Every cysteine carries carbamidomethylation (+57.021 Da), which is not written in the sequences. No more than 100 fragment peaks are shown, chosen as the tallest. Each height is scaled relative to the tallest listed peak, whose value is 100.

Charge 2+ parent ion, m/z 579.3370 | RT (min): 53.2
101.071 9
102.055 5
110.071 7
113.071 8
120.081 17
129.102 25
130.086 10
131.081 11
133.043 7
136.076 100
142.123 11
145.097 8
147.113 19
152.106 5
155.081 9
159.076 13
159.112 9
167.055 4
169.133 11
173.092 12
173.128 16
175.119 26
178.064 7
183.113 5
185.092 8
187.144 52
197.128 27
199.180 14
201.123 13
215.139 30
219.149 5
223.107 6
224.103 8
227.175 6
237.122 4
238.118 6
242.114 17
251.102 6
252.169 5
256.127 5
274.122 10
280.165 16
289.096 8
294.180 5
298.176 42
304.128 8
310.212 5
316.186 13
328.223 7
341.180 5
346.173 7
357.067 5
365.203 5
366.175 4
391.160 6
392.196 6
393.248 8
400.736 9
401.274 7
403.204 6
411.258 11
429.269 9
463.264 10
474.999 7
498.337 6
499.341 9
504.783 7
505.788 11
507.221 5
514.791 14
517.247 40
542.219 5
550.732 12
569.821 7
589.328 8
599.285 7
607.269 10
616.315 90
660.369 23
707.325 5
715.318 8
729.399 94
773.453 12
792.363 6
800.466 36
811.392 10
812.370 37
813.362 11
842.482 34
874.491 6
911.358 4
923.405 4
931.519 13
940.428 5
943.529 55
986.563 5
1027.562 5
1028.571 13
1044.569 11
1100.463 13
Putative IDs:
#1 LTTLLVNNNR, probability 99%
Modifications: none
Calculated mass: 1156.6564 Da
Precursor error: +2.6 ppm
Share of listed intensity explained: 41%
Bond coverage: 8 of 9
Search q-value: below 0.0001
Protein match: U2A'/phosphoprotein 32 family A C-terminal domain-containing protein (AXG93_3822s1270, A0A176WLG5)
Protein positions: 66-75
Residues the ladder does not order: none
Fragment matches: 175.12 (y1) | 403.20 (y3) | 517.25 (y4) | 616.32 (y5) | 729.40 (y6) | 365.20 (y6^2) | 842.48 (y7) | 943.53 (y8) | 1044.57 (y9) | 215.14 (b2) | 316.19 (b3) | 429.27 (b4) | 599.29 (y5-NH3) | 463.26 (y8-H2O^2) | 197.13 (b2-H2O) | 298.18 (b3-H2O) | 411.26 (b4-H2O) | 187.14 (a2) | 401.27 (a4) | 310.21 (internal TLL-H2O) | 328.22 (internal TLL)

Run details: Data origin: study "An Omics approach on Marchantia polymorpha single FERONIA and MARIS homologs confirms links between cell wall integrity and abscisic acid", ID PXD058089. The biological source of the sample is Marchantia polymorpha. The sample: run type: fraction series; material: thallus with rhizoids; pooled conditions: Tak-1, Tak-2, Mpfer-1, Mpmri-1; extract: strong cation exchange fractionation; fraction: SCX fraction 8. Proteins were digested with trypsin. Instrument = Q Exactive Plus; fragmentation = HCD.